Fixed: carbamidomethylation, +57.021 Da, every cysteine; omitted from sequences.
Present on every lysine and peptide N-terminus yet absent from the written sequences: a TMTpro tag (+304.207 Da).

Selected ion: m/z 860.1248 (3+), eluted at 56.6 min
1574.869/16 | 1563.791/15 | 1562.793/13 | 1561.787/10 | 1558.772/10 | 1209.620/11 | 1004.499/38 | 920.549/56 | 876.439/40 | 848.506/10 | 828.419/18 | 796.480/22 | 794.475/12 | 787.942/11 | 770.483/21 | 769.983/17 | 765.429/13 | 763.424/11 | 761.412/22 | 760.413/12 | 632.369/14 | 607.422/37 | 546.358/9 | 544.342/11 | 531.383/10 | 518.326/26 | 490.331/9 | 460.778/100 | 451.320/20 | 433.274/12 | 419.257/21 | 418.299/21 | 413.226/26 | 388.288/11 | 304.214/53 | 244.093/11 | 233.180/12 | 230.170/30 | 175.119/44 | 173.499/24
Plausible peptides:
1. GGVNEDQPLESLDPTDKR - very high, 99%
Modified residues: only the fixed ones
Chemical formula: C97[13C]14H182N26[15N]4O39
Precursor error: -0.2 ppm
Cleavages seen: 9 of 17
Protein match: GPRIN family member 3 (Gprin3, A0ABK0LZG4)
Location: 559-576
Measured neutral mass: 2577.353 Da
Order taken from the database: G1-G2, P8-D13, P14-D16
Assigned peaks:
175.119	y1
607.422	y2
304.214	y2^2
920.549	y5
460.778	y5^2
1574.869	y11
787.942	y11^2
419.257	b2
518.326	b3
632.369	b4
761.412	b5
876.439	b6
1004.499	b7
490.331	a3
244.093	int(NE)

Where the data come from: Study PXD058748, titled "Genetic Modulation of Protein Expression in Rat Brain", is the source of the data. The sample was sourced from Rattus norvegicus. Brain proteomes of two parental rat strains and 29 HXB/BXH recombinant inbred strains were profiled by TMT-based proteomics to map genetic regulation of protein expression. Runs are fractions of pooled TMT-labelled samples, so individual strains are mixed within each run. Recorded for this sample: material: whole brain. Cleaved with trypsin. Fragmentation was carried out by HCD, with Orbitrap Fusion as the instrument.